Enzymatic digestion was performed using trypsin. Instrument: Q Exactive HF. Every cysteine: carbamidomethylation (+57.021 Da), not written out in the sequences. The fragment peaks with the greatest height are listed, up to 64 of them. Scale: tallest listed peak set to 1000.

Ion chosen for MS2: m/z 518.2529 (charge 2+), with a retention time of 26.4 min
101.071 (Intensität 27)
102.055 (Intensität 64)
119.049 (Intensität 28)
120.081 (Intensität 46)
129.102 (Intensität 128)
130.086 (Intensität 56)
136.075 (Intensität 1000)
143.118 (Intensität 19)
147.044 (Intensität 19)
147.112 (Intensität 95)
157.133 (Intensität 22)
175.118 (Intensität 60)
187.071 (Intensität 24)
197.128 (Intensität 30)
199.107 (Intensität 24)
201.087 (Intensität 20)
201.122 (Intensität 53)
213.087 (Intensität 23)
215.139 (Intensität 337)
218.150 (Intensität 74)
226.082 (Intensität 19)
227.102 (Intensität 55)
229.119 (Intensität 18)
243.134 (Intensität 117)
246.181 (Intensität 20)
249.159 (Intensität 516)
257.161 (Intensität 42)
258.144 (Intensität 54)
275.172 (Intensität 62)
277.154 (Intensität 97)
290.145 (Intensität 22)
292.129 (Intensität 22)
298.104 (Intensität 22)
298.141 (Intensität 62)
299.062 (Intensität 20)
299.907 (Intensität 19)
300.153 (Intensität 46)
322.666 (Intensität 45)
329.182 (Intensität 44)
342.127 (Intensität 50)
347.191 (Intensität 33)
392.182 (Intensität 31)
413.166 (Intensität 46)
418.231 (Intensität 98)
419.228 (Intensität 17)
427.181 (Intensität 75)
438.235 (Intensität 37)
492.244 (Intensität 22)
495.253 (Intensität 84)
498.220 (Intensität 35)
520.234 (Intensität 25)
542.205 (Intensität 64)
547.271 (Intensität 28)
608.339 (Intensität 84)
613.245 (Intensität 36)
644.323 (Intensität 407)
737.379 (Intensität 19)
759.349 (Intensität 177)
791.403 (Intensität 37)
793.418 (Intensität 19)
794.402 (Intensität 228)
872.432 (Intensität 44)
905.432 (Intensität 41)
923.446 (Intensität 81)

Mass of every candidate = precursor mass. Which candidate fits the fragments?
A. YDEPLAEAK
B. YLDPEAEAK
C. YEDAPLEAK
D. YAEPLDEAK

Which one? B, YLDPEAEAK. b and y ions matched: 5 for A, 11 for B, 4 for C and 4 for D.

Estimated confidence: near certain
Labelled peaks:
* 147.112 = y1
* 218.150 = y2
* 347.191 = y3
* 418.231 = y4
* 547.271 = y5
* 644.323 = y6
* 322.666 = y6++
* 759.349 = y7
* 872.432 = y8
* 277.154 = b2
* 392.182 = b3
* 129.102 = y1-H2O
* 130.086 = y1-NH3
* 201.122 = y2-NH3
* 329.182 = y3-H2O
* 249.159 = a2
* 199.107 = internal-PE-CO
* 201.087 = internal-EA
* 213.087 = internal-DP
* 227.102 = internal-PE
* 229.119 = internal-LD
* 298.141 = internal-PEA
* 342.127 = internal-DPE
* 413.166 = internal-DPEA
* 427.181 = internal-PEAE
* 498.220 = internal-PEAEA
* 102.055 = E immonium
* 136.075 = Y immonium